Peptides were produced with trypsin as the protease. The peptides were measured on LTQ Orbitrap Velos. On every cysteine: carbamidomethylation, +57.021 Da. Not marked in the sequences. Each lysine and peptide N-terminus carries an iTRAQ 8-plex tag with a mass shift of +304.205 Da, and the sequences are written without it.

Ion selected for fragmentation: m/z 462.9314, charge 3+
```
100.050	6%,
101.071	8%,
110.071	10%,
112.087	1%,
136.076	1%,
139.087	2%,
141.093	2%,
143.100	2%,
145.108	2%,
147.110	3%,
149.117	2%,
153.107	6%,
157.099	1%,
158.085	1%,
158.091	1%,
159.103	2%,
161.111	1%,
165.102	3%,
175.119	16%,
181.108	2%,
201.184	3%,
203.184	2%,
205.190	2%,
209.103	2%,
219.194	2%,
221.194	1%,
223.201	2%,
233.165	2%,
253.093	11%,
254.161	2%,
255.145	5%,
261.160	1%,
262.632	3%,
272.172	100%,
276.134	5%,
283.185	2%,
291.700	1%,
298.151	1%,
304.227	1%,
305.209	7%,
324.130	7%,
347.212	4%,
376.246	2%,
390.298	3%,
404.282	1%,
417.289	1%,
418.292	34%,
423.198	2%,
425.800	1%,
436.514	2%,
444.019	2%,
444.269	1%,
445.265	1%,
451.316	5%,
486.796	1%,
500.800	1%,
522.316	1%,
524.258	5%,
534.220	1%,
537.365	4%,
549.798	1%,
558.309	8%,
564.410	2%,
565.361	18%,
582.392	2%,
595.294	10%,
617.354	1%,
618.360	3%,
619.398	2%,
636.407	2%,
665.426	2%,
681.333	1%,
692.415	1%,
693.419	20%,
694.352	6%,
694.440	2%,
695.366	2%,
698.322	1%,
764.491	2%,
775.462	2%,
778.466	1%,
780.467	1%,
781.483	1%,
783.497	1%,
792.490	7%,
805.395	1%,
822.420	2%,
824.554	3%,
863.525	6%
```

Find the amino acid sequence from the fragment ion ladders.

The neutral mass of the precursor (m/z 462.9314, 3+) is 1385.772 Da.

y ladder as read from the C-terminus, with water plus a proton (19.018) as the base:
y1 175.119: +156.101 = R
y2 272.172: +97.053 = P
y4 524.258: +252.086 = perhaps D + H (order unknown)
y5 595.294: +71.036 = A
y6 694.352: +99.058 = V
y7 822.420: +128.068 = Q
Spacing between the final y ion and MH+: 564.36 = perhaps F + L/I, after taking off the terminal +304.21 (order unknown)

The b series is read from the N-terminus and starts from a proton (1.007):
b1 418.292: +417.285 = L/I with the terminal +304.21
b2 565.361: +147.069 = F
b3 693.419: +128.058 = Q
b4 792.490: +99.071 = V
b5 863.525: +71.035 = A

The steps fix LFQVA[252.086 Da]PR, where a mass stands for residues that they leave open. L stands for leucine or isoleucine, which have the same mass.

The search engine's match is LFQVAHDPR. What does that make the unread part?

- HD: calculated 252.086, observed 252.086
The whole peptide comes to 1385.772 Da, against 1385.772 measured.

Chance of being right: 99%
Fragment assignments: [(272.172, "y2"), (418.292, "b1"), (693.419, "b3"), (565.361, "b2"), (175.119, "y1"), (253.093, "internal-HD"), (595.294, "y5"), (110.071, "H immonium"), (101.071, "Q immonium"), (558.309, "b7^2"), (324.130, "internal-AHD"), (792.490, "b4"), (863.525, "b5"), (694.352, "y6"), (276.134, "internal-FQ"), (524.258, "y4"), (255.145, "y2-NH3"), (537.365, "a2"), (262.632, "y4^2"), (390.298, "a1"), (822.420, "y7"), (423.198, "internal-VAHD"), (254.161, "y2-H2O"), (209.103, "internal-AH"), (665.426, "a3"), (181.108, "internal-AH-CO"), (764.491, "a4"), (775.462, "b4-NH3"), (158.091, "y1-NH3"), (549.798, "b7-NH3^2"), (500.800, "b6^2"), (298.151, "y5^2"), (805.395, "y7-NH3"), (112.087, "R-NH3 immonium")]